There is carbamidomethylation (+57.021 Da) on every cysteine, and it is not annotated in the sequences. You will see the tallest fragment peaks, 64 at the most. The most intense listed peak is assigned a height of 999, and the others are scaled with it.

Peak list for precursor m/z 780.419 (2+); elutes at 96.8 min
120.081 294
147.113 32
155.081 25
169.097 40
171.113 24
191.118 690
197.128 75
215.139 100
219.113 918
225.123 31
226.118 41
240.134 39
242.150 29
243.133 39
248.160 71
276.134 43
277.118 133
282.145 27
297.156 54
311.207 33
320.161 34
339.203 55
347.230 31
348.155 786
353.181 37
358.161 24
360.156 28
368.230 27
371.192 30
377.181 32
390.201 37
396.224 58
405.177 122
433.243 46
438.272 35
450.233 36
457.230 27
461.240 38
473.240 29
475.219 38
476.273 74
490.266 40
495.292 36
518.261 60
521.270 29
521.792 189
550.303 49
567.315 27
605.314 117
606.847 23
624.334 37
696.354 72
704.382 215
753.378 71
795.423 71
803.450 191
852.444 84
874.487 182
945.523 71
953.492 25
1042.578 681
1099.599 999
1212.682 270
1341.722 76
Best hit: AFEIGPAAVVEEVTK (confidence 70%); AFEIGAPAVVEEVTK (confidence 5%)
Neutral mass: 1558.823 Da
Fragment ions (first sequence):
* 147.113 = y1
* 248.160 = y2
* 347.230 = y3
* 476.273 = y4
* 605.314 = y5
* 704.382 = y6
* 803.450 = y7
* 874.487 = y8
* 945.523 = y9
* 1042.578 = y10
* 521.792 = y10++
* 1099.599 = y11
* 550.303 = y11++
* 1212.682 = y12
* 606.847 = y12++
* 1341.722 = y13
* 219.113 = b2
* 348.155 = b3
* 461.240 = b4
* 518.261 = b5
* 191.118 = a2
* 320.161 = a3
* 433.243 = a4
* 490.266 = a5
* 155.081 = internal-GP
* 169.097 = internal-PA
* 171.113 = internal-IG
* 215.139 = internal-EI-CO
* 225.123 = internal-EI-H2O
* 226.118 = internal-GPA
* 240.134 = internal-PAA
* 242.150 = internal-AAV
* 243.133 = internal-EI
* 277.118 = internal-FE
* 297.156 = internal-GPAA
* 339.203 = internal-IGPA
* 358.161 = internal-VEE
* 390.201 = internal-FEI
* 438.272 = internal-PAAVV
* 457.230 = internal-VVEE
* 567.315 = internal-PAAVVE
* 120.081 = imm(F)

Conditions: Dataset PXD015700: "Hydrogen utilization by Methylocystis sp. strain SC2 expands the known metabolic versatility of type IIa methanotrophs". The sample was taken from Methylocystis hydrogenophila. Digestion was done with trypsin. Instrument for these spectra: Q Exactive.